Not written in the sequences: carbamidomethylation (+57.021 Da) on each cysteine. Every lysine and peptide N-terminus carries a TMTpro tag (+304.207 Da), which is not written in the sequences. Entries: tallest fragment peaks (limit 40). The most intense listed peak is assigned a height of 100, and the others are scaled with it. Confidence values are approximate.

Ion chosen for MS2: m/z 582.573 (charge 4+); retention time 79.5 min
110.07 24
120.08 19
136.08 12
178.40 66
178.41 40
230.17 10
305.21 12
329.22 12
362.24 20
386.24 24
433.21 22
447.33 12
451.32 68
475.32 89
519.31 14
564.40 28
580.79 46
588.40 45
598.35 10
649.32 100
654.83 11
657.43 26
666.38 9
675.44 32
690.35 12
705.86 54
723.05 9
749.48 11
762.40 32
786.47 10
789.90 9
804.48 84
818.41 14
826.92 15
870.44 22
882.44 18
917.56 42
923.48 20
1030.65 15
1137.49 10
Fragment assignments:
y1 +K	451.32
y2 +L	564.40
y4 +GQ	749.48
y7 2+ +NCD(na)	580.79
y8 2+ +H	649.32
y8 3+	433.21
y9 2+ +L	705.86
y10 2+ +L	762.40
y11 2+ +E	826.92
y12 2+ +S	870.44
b1 +G	362.24
b2 +L	475.32
b3 +L	588.40
b4 +S	675.44
b5 +E	804.48
b6 +L	917.56
b7 +L	1030.65
b11 2+	789.90
b12 2+ +G	818.41
b13 2+ +Q	882.44
b4-H2O	657.43
b5-H2O	786.47
a2	447.33
imm(H)	110.07
whole tag	305.21
Potential peptides: {"GLLSELLHNCDGQLK + a sodium ion in place of a proton (+21.982 Da) (site open)": "probable, 90%"}
Source protein: Replication factor C subunit 3 (RFC3, P40938); Organism: Homo sapiens; Measured neutral mass: 2326.263 Da

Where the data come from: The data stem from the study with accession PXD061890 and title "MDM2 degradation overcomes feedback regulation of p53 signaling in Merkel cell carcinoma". The sample was obtained from Homo sapiens. Proteolysis: trypsin. MS/MS on Orbitrap Fusion Lumos, fragmentation by HCD.